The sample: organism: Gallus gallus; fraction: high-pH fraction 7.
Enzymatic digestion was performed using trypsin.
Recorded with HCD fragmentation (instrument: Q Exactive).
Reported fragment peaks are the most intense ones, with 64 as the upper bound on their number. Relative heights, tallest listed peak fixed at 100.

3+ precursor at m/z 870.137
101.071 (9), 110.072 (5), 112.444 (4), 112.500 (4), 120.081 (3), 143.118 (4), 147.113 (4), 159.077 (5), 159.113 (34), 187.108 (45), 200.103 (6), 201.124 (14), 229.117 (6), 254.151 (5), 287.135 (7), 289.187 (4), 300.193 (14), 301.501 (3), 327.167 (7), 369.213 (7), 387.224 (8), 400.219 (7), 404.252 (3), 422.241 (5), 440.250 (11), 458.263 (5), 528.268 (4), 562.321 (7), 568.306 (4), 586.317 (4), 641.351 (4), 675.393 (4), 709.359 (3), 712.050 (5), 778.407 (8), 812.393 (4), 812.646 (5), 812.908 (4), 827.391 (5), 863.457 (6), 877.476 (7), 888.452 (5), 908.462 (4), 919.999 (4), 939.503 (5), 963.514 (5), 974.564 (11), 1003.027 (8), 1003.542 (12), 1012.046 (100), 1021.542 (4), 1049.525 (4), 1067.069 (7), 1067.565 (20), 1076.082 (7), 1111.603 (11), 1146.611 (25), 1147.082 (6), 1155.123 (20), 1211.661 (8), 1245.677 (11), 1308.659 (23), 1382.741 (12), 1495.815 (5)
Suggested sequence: SVLSAQPSLTELHVGDNK[Carbamidomethyl]LGTTGVK
Assignment confidence: moderate, 75%
Lower-ranked matches: n/a
Explained peaks: 101.071 [imm(Q)], 110.072 [imm(H)], 147.113 [y1], 159.077 [internal SA], 159.113 [a2], 187.108 [b2], 200.103 [internal AQ], 201.124 [internal LS], 287.135 [internal SAQ], 300.193 [b3], 369.213 [b4-H2O], 387.224 [b4], 400.219 [internal LSAQ], 404.252 [y4], 440.250 [b5-H2O], 458.263 [b5], 528.268 [internal PSLTE], 562.321 [y6], 568.306 [b6-H2O], 586.317 [b6], 641.351 [internal PSLTEL], 675.393 [y7], 863.457 [y16^2], 919.999 [y17^2], 963.514 [y18^2], 974.564 [y9], 1003.027 [y19-H2O^2], 1003.542 [y19-NH3^2], 1012.046 [y19^2], 1067.069 [y20-H2O^2], 1067.565 [y20-NH3^2], 1076.082 [y20^2], 1111.603 [y21^2], 1146.611 [y11], 1155.123 [y22^2], 1211.661 [y23^2], 1245.677 [y12], 1382.741 [y13], 1495.815 [y14]